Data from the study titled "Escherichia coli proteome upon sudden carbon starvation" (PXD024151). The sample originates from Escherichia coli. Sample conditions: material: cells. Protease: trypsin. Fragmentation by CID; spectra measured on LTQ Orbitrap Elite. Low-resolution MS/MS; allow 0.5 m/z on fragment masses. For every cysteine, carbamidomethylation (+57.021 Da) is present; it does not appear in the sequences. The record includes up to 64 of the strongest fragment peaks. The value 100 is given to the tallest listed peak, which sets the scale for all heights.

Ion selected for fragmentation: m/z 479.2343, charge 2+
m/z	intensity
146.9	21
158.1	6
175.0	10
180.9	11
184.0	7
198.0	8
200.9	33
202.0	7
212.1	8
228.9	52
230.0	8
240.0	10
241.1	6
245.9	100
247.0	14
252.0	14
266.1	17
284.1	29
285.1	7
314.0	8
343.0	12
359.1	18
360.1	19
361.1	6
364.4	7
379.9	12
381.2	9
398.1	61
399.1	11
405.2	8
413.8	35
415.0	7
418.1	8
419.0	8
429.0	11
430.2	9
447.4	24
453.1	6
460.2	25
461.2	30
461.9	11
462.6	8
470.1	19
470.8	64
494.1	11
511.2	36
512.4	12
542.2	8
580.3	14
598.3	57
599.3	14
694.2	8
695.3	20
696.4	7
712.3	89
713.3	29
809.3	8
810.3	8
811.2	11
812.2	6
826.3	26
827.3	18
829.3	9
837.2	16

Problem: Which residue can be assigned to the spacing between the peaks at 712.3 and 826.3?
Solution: The peaks are 114.0 apart, matching asparagine (N) with residue mass 114.0.

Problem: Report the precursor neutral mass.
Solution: M = (m/z − 1.00728) × 2 = 956.454 Da.

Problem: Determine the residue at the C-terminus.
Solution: The residue is lysine (K).

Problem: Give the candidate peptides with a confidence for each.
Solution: MNNSINHK
Confidence: confident

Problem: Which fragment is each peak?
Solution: 146.9 y1 | 228.9 b2-NH3 | 245.9 b2 | 266.1 y2-H2O | 284.1 y2 | 343.0 b3-NH3 | 360.1 b3 | 361.1 b3 13C | 398.1 y3 | 399.1 y3 13C | 413.8 y7(2+) | 429.0 b4-H2O | 470.1 prec-H2O(2+) | 494.1 y4-NH3 | 511.2 y4 | 512.4 y4 13C | 542.2 b5-H2O | 598.3 y5 | 599.3 y5 13C | 694.2 y6-H2O | 695.3 y6-NH3 | 696.4 y6-NH3 13C | 712.3 y6 | 713.3 y6 13C | 809.3 y7-NH3 | 811.2 b7 | 812.2 b7 13C | 826.3 y7 | 827.3 y7 13C